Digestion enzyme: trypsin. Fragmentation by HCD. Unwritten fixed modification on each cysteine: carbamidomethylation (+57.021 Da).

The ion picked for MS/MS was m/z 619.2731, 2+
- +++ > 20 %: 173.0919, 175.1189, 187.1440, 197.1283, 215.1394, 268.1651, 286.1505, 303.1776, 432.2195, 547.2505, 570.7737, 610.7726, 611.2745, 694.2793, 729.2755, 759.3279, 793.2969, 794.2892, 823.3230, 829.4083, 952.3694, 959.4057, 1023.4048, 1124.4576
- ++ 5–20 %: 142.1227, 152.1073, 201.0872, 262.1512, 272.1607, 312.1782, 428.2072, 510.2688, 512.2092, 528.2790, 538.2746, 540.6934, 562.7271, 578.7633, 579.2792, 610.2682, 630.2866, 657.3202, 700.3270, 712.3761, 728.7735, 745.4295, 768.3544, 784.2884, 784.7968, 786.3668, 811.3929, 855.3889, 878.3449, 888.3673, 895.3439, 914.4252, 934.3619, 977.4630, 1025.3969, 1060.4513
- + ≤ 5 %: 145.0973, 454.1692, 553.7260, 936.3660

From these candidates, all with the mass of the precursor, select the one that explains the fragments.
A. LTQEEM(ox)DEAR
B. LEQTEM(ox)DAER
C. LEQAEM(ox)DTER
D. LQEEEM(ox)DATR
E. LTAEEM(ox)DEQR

It is E, LTAEEM(ox)DEQR. Matched b and y fragment ions: 7 for A, 3 for B, 3 for C, 3 for D and 12 for E.

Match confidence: 99%
Assigned peaks:
- internal-TA-CO, 145.0973
- internal-TA, 173.0919
- y1, 175.1189
- a2, 187.1440
- b2-H2O, 197.1283
- internal-AE, 201.0872
- b2, 215.1394
- b3-H2O, 268.1651
- y2-NH3, 286.1505
- y2, 303.1776
- y3, 432.2195
- y8²⁺, 512.2092
- y4, 547.2505
- y9-H2O²⁺, 553.7260
- y9²⁺, 562.7271
- p-H2O²⁺, 610.2682
- p-H2O²⁺ M+1, 610.7726
- p-H2O²⁺ M+2, 611.2745
- y5-CH4SO, 630.2866
- y5, 694.2793
- y6-CH4SO, 759.3279
- y6, 823.3230
- y7-CH4SO, 888.3673
- y7-H2O, 934.3619
- y7, 952.3694
- y8-CH4SO, 959.4057
- y8, 1023.4048
- y9-CH4SO, 1060.4513
- y9, 1124.4576